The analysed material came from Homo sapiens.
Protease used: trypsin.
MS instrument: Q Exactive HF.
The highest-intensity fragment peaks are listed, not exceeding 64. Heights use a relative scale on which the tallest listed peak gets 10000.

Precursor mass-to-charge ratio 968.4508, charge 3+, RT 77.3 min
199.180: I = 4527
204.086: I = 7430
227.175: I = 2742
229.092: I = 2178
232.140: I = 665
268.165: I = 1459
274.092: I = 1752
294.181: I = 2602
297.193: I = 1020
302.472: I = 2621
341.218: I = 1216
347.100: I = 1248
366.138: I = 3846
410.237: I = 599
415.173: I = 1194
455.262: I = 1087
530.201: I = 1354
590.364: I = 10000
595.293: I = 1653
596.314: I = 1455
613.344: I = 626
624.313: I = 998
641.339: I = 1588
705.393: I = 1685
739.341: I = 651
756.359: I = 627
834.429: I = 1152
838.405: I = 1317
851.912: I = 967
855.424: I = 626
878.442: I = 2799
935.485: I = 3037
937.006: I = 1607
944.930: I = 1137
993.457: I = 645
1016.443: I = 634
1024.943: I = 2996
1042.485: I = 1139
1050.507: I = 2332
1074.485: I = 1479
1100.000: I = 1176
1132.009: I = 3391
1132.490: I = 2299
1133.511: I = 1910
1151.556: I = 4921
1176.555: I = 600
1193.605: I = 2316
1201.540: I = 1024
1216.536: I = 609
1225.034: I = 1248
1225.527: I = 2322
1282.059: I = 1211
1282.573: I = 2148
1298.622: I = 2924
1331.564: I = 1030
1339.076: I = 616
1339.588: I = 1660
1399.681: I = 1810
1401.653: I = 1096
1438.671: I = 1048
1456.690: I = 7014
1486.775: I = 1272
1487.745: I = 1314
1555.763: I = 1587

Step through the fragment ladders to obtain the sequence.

Precursor m/z = 968.4508, charge = 3+, neutral mass = 2902.331 Da.

From the C-terminus, the y series, with water plus one proton (19.018) as its origin:
y2 294.181: +275.163 = a gap that could be F + K
y ion 590.364: +296.183 = an unread stretch
y ion 705.393: +115.029 = D
y ion 834.429: +129.036 = E
y ion 935.485: +101.056 = T
y ion 1050.507: +115.022 = D
y ion 1151.556: +101.049 = T
y ion 1298.622: +147.066 = F
y ion 1399.681: +101.059 = T
y ion 1456.690: +57.009 = G
y ion 1555.763: +99.073 = V
From the final y ion to the whole peptide (MH+): 1347.57 = an unread stretch

b ladder as read from the N-terminus, with a proton (1.007) as the base:
b2 227.175: +226.168 = a gap consistent with L/I + L/I
b3 341.218: +114.043 = N
b4 455.262: +114.044 = N
b5 641.339: +186.077 = W
b6 756.359: +115.020 = D
b7 855.424: +99.065 = V

Between the cleavages of b 855.424 and y 1555.763, by the precursor mass: 493.16 = an unread stretch

These steps get as far as <226.168>NNWDV<493.16>VGTFTDTED<296.183><275.163>, leaving the gaps open.

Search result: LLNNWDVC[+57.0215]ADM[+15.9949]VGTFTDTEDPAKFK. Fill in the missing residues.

226.168 = LL (calculated 226.168)
493.16 = C[+57.0215]ADM[+15.9949] (calculated 493.130)
296.183 = PAK (calculated 296.185)
275.163 = FK (calculated 275.163)
Total: 2902.315 Da calculated, 2902.331 Da from the precursor.

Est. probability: 90%
Interpreted peaks:
y2 294.181
y5 590.364
y6 705.393
y7 834.429
y8 935.485
y9 1050.507
y10 1151.556
y11 1298.622
y12 1399.681
y13 1456.690
y14 1555.763
y15^2 851.912
y17^2 944.930
y18^2 1024.943
y19^2 1074.485
y20^2 1132.009
y21^2 1225.034
y22^2 1282.059
y23^2 1339.076
b2 227.175
b3 341.218
b4 455.262
b5 641.339
b6 756.359
b7 855.424
b10 1201.540
y13-18 1438.671
y18-17^2 1016.443
y19-64^2 1042.485
y20-64^2 1100.000
y21-17^2 1216.536
b5-17 624.313
b6-17 739.341
b7-17 838.405
a2 199.180
a5 613.344
int(NN) 229.092
int(PAK) 297.193
int(C[+57.0215]AD) 347.100
int(NNW) 415.173
int(NNWD) 530.201
y21^2 13C 1225.527
y23^2 13C 1339.588